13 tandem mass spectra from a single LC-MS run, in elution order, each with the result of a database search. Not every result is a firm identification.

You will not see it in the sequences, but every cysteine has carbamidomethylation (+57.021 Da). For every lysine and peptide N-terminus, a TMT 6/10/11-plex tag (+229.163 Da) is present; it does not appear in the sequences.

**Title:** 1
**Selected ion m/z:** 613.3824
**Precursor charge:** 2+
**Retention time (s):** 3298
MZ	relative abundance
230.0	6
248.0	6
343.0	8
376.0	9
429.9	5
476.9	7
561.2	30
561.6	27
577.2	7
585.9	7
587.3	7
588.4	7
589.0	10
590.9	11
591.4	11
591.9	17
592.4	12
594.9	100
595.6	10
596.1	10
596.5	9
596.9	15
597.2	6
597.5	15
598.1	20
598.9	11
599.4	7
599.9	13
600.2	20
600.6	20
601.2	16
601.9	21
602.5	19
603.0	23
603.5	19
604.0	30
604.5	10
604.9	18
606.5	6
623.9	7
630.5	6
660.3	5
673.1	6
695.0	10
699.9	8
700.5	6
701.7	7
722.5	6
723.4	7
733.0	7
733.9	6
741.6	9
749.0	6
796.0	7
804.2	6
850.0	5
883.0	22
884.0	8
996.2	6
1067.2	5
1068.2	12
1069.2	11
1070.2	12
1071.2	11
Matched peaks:
p-H2O++ 604.0
y6 883.0
b4 601.9
y4 695.0
y1 376.0
b1 343.0
y6 M+1 884.0
y5 796.0
y3 623.9
y2 476.9
b5 749.0
b2 429.9
b6 850.0
Best candidate: LSTAFTK
Reliability: fairly high

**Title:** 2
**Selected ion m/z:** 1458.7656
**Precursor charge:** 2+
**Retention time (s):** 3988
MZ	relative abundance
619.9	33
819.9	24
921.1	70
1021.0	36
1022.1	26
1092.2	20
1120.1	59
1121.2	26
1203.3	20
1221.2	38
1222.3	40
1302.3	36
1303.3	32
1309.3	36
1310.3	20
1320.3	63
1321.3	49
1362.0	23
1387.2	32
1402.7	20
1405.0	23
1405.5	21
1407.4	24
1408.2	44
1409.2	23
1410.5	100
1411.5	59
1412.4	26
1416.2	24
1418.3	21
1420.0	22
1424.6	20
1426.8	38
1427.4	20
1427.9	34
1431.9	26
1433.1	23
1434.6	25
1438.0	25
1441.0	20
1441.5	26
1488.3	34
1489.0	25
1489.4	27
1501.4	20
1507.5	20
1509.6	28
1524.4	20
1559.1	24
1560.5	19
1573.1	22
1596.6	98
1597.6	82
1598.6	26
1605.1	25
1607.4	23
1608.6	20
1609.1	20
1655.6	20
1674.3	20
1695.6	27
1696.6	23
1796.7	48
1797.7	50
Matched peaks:
y12 1410.5
y14 1596.6
y14 M+1 1597.6
y7 921.1
b11 1320.3
b9 1120.1
y12 M+1 1411.5
y16 M+1 1797.7
b11 M+1 1321.3
y16 1796.7
y10 1222.3
b10 1221.2
b8 1021.0
y11 1309.3
b11-H2O 1302.3
b4 619.9
b11-H2O M+1 1303.3
y13 1509.6
y15 1695.6
b9 M+1 1121.2
b8 M+1 1022.1
b12 1407.4
b14 1607.4
y15 M+1 1696.6
b14 M+1 1608.6
a9 or y20++ 1092.2
b10-H2O 1203.3
y11 M+1 1310.3
Best candidate: MSGDLSSNVTVSVTSSTISSNVASK
Reliability: fairly high

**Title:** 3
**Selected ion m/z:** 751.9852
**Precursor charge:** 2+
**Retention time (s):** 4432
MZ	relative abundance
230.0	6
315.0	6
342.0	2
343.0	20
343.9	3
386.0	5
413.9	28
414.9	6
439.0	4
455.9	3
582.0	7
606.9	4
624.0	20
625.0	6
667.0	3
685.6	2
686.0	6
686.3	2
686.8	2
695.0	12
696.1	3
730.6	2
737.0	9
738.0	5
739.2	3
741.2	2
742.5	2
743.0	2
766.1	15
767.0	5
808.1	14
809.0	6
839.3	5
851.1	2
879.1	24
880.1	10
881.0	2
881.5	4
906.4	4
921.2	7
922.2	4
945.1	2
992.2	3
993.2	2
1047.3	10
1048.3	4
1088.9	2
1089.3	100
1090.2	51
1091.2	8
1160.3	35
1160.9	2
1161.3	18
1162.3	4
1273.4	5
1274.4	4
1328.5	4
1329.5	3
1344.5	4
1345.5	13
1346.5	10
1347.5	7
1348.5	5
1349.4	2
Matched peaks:
y11 1089.3
y11 M+1 1090.2
y12 1160.3
b2 413.9
b7 879.1
b1 343.0
y6 624.0
b6 766.1
y8 808.1
b5 695.0
b7 M+1 880.1
b9 1047.3
y7 737.0
b4 582.0
y9 921.2
y8 M+1 809.0
y6 M+1 625.0
b2 M+1 414.9
b6 M+1 767.0
y7 M+1 738.0
a2 386.0
b12 1328.5
b9 M+1 1048.3
y9 M+1 922.2
y6-NH3 606.9
y4-NH3 439.0
y10 992.2
a5 667.0
b5 M+1 696.1
y4 455.9
b12 M+1 1329.5
y10 M+1 993.2
Best candidate: LAPALALPAPALR
Reliability: high

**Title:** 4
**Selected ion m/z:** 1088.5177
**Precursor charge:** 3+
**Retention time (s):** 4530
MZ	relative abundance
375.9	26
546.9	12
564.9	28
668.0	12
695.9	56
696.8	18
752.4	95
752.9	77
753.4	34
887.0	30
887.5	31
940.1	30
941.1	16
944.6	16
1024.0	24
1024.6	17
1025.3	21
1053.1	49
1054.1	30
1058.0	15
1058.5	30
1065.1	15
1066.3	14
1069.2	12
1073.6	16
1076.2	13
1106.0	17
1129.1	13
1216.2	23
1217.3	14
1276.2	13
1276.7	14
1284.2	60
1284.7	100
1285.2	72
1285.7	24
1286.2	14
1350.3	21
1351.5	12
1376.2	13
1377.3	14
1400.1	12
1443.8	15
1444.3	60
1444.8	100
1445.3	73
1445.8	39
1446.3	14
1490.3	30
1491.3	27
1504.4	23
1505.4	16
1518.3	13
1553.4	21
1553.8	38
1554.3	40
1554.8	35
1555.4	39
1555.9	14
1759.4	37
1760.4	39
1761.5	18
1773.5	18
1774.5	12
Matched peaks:
y19++ 1284.7
b22++ 1444.8
y10++ 752.9
b4 695.9
b7 1053.1
b13 M+1 1760.4
b13 1759.4
y13++ 887.5
b6 940.1
b7 M+1 1054.1
b10 1490.3
b3 564.9
b10 M+1 1491.3
y1 375.9
y15++ 1024.0
y10 1504.4
b8 1216.2
y20++ 1350.3
a7 1025.3
b4 M+1 696.8
y13 1773.5
y16++ 1106.0
y14++ 944.6
y10 M+1 1505.4
b6 M+1 941.1
y22++ 1443.8
b8 M+1 1217.3
b9 M+1 1377.3
b9 1376.2
y13 M+1 1774.5
a4 668.0
b3-H2O 546.9
Best candidate: FSTMPFLYCNPGDVCYYASRNDK
Reliability: fairly high

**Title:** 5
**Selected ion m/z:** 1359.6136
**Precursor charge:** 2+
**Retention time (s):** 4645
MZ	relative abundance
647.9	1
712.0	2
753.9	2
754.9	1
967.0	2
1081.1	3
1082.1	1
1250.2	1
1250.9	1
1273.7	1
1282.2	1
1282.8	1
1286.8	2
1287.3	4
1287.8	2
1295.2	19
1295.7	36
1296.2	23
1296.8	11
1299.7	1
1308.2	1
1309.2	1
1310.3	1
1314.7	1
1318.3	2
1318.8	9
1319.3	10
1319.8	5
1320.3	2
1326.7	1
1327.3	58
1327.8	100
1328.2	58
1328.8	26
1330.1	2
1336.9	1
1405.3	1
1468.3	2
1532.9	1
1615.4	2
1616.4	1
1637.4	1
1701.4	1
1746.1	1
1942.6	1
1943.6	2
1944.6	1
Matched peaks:
y9 1081.1
y6 753.9
b4 712.0
y9 M+1 1082.1
y6 M+1 754.9
Best candidate: FSTM(+15.99)PFM(+15.99)FCNINNVCNFASR
Reliability: fairly high

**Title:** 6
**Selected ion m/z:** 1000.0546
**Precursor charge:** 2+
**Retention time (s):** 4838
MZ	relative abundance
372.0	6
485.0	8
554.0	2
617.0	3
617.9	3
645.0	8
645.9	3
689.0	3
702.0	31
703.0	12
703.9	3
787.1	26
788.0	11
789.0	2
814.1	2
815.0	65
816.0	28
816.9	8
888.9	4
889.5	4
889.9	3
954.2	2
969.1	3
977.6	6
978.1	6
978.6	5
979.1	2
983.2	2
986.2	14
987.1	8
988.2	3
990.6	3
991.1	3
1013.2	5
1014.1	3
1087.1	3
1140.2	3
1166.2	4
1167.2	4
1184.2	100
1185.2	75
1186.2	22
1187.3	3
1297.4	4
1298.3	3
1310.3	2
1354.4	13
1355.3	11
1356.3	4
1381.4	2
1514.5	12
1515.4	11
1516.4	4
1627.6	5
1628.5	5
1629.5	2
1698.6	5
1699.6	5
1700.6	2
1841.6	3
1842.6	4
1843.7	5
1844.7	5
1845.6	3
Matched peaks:
y11 1184.2
y11 M+1 1185.2
b6 815.0
b5 702.0
b6 M+1 816.0
a6 787.1
y9 986.2
y13 1354.4
y14 1514.5
b5 M+1 703.0
y13 M+1 1355.3
y14 M+1 1515.4
b3 485.0
b4 645.0
y9 M+1 987.1
b2 372.0
y16 M+1 1699.6
y15 M+1 1628.5
b8 1013.2
y15 1627.6
y16 1698.6
y11-NH3 1167.2
y11-H2O 1166.2
y12 1297.4
y9-NH3 969.1
y12 M+1 1298.3
b4 M+1 645.9
b8 M+1 1014.1
a4 617.0
y6 689.0
y10 1087.1
b12 1381.4
b11 1310.3
y15++ 814.1
Best candidate: AALCGIPTPSLASGLWR
Reliability: high

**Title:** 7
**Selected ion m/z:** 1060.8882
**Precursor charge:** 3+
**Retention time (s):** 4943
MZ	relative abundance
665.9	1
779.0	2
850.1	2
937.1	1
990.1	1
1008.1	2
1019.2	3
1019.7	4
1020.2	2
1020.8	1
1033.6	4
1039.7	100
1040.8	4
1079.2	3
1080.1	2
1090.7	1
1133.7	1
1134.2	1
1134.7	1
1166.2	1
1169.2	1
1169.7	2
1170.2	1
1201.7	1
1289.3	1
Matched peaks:
b8 1079.2
b8 M+1 1080.1
Best candidate: SYWLASAAPLPM(+15.99)MPLSEEAIRPYVSR
Reliability: low
Other candidates: SYWLASAAPLPMM(+15.99)PLSEEAIRPYVSR - low
Localization is not certain.

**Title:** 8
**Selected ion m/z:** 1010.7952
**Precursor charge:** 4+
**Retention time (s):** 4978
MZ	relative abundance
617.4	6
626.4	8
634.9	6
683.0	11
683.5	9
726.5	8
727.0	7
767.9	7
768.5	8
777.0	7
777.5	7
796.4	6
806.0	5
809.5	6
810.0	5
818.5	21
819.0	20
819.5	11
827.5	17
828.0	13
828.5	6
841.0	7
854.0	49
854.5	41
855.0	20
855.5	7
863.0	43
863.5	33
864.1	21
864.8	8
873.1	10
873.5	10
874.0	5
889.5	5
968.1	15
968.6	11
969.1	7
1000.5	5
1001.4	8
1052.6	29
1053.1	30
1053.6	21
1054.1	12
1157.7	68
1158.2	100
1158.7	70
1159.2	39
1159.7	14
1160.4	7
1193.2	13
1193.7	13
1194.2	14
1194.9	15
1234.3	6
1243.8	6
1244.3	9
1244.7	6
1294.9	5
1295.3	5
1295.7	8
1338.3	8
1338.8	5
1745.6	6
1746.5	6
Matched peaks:
y18++ 1158.2
b11++ or y21+++ 863.5
y16++ 1053.1
y27+++ 1194.9
b10++ 828.0
y19++ 1193.7
b13++ 968.6
y13++ 873.5
y20++ 1244.3
b7++ 683.5
y22++ 1338.3
b9++ 777.5
b8++ 727.0
y5-H2O 617.4
y21++ 1294.9
Best candidate: NDKSYWLSTTAPLPMMPVAEDEIKPYISR
Reliability: fairly high

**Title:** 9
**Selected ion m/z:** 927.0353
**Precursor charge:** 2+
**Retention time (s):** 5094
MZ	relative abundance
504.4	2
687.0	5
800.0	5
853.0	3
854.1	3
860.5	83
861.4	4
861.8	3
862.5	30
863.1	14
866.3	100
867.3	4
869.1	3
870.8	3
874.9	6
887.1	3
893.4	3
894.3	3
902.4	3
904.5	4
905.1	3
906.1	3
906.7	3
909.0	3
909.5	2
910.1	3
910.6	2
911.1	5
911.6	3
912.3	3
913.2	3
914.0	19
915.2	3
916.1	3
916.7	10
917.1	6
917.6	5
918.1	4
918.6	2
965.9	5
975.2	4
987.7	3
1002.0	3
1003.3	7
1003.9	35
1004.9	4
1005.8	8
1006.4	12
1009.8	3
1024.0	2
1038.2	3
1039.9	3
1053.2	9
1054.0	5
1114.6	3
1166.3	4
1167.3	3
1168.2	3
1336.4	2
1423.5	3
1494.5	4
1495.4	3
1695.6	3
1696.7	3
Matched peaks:
y9 1053.2
b6 800.0
b5 687.0
y9 M+1 1054.0
y14 1494.5
y10 1166.3
y13 1423.5
b7-H2O 869.1
y14 M+1 1495.4
b7 887.1
y7 853.0
y12 1336.4
Best candidate: EASGLLSLTSTLYLR
Reliability: fairly high

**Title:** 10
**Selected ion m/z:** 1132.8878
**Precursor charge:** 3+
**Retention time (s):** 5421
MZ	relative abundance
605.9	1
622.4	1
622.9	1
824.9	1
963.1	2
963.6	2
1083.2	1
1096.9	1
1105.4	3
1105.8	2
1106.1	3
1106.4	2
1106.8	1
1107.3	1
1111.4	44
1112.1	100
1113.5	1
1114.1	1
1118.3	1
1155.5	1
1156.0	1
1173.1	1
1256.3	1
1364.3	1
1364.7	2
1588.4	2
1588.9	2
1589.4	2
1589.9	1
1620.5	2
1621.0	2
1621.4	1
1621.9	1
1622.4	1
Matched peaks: -
Best candidate: GTCNYYANAYSFWLATIERSEM(+15.99)FK
Reliability: low

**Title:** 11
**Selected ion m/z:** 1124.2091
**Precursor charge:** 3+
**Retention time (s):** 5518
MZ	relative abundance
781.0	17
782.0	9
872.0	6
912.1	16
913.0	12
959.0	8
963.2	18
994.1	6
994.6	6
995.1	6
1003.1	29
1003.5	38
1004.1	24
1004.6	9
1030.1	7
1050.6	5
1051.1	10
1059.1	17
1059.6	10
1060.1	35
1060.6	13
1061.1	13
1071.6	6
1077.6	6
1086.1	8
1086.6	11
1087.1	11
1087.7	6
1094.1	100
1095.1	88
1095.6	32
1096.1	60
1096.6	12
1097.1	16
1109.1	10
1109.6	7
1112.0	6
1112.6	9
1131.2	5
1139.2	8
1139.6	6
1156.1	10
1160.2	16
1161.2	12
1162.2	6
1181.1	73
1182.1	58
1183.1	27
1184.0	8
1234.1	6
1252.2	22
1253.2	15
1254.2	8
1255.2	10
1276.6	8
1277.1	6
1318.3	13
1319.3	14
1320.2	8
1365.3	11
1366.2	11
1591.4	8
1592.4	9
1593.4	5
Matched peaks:
y9 1094.1
y10 1181.1
y10 M+1 1182.1
b18++ 1003.5
b19++ 1060.1
b20++ 1095.6
y11 1252.2
b7 1059.1
b5 781.0
b8 1160.2
b6 912.1
y11 M+1 1253.2
b10 1318.3
b8 M+1 1161.2
y12 M+1 1366.2
y12 1365.3
y23++ 1156.1
b13 M+1 1592.4
b5 M+1 782.0
b13 1591.4
b20-H2O++ 1086.1
y11-H2O 1234.1
b18-H2O++ 994.1
b19-H2O++ 1050.6
Best candidate: GFSFIMFTSAGSEGTGQALASPGSCLEEFR
Reliability: fairly high

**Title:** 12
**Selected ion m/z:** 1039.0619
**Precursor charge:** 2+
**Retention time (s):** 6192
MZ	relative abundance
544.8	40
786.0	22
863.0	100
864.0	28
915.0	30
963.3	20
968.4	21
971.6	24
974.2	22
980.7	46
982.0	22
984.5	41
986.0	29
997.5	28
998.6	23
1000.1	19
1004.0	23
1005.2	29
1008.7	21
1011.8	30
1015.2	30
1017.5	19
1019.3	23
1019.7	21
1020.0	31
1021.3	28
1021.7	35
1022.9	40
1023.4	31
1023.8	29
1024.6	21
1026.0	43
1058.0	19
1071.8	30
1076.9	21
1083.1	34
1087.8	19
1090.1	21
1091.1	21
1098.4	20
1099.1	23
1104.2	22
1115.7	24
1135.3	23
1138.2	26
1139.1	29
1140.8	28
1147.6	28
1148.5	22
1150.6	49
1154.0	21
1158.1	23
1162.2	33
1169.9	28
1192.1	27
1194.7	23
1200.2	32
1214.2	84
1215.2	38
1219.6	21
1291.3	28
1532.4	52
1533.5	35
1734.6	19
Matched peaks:
y7 863.0
b9 1214.2
y13 1532.4
b3 544.8
b9 M+1 1215.2
y13 M+1 1533.5
y10 1162.2
b6 915.0
y11 1291.3
y7 M+1 864.0
b5 786.0
y15 1734.6
Best candidate: LSDLQEALDQALNYVR
Reliability: fairly high

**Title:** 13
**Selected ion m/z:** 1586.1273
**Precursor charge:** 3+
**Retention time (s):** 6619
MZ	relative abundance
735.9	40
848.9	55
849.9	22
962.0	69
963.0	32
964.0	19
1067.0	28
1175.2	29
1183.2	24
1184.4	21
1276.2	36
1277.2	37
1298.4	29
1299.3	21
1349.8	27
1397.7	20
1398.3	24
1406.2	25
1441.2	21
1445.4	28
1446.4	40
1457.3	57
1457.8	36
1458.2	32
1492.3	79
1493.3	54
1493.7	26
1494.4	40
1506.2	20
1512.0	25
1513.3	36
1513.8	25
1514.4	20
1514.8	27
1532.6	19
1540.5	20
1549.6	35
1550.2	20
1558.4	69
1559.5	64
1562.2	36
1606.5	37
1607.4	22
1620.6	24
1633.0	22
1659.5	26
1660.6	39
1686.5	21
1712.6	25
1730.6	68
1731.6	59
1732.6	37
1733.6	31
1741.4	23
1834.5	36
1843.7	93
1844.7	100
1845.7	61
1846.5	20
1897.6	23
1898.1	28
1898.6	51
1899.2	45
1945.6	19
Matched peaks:
b14 or y32++ 1843.7
y13 1492.3
y8 962.0
b11 1558.4
b13 1730.6
b11 M+1 1559.5
b13 M+1 1731.6
y25++ 1457.3
y13 M+1 1493.3
y6 735.9
y11 1276.2
y26++ 1513.3
y16 1834.5
y8 M+1 963.0
y10 1175.2
b9 1298.4
b10 1445.4
b31++ 1898.1
b12 1659.5
b13-H2O 1712.6
b24++ 1512.0
b8 1183.2
b26++ 1633.0
b8 M+1 1184.4
b9 M+1 1299.3
b22++ 1397.7
y17-NH3 1945.6
Best candidate: LDNLQQEIDFLTALYQAELSQMQTQISETNVILSMDNNR
Reliability: fairly high

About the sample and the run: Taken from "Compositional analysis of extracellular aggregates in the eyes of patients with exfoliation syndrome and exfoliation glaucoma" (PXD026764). The sample originates from Homo sapiens. Lens capsule and aqueous humor from cataract surgery patients with exfoliation syndrome or exfoliation glaucoma were compared with cataract controls using TMT proteomics. The aim was to define the composition of exfoliation material and find biomarkers. Recorded for this sample: material: lens capsule; fraction: 35% acetonitrile elution step. The protein sample was treated with trypsin for digestion. MS instrument: Orbitrap Fusion | fragmentation: CID. Expect fragment mass errors of up to 0.5 m/z.